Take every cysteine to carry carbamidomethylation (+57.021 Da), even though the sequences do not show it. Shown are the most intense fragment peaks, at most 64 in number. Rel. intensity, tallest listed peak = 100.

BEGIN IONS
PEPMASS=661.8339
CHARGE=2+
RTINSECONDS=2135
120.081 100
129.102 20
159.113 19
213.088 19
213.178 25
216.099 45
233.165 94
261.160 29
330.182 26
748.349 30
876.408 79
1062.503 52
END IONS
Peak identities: 748.349 is y(8); 876.408 is y(10) +GA; 1062.503 is y(12) +SV; 261.160 is b(2) +LF; 129.102 is y(1)-18; 330.182 is b(3)-18; 233.165 is a(2); 216.099 is internal GAS; 120.081 is F immonium
Likeliest peptide: LFSVGAGASEEGAK
ID confidence: 0.60
Not ruled out: something unlisted 0.40
Observed mass: 1321.653 Da

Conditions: In terms of species, the sample is from Microbacterium sp. The peptides result from digestion with trypsin. Acquisition instrument: Q Exactive HF.